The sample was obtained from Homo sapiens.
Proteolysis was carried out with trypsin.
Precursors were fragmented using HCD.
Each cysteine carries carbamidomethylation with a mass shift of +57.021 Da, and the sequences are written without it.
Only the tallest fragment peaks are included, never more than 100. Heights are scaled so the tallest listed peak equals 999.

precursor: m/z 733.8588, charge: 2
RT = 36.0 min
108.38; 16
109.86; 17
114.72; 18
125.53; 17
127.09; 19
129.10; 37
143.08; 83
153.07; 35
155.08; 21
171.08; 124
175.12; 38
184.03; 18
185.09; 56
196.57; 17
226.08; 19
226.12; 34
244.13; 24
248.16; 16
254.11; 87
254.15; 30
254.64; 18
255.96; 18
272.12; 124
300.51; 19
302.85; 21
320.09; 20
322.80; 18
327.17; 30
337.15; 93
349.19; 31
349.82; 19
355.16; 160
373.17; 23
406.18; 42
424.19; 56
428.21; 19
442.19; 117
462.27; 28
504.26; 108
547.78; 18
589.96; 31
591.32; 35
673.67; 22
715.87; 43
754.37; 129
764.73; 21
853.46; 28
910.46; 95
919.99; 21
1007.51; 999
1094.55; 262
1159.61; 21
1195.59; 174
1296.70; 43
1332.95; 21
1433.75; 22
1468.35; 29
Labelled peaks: int(PG-CO) (127.09), a2+ (143.08), b2-H2O+ (153.07), int(PG) (155.08), b2+ (171.08), y1+ (175.12), int(SP) (185.09), a3+ (244.13), b3-H2O+ (254.11), b3+ (272.12), y3+ (349.19), b4-H2O+ (355.16), b4+ (373.17), b5-H2O+ (442.19), y4+ (462.27), y9++ (504.26), y10++ (547.78), y6+ (754.37), y8+ (910.46), y9+ (1007.51), y10+ (1094.55), y11+ (1195.59)
Best candidate: (ac)-GATTSPGVYELSSR (0.99)
Error: -1.3 ppm
Taxon: Homo sapiens
Order taken from the database: G1-A2, G7-V8, Y9-E10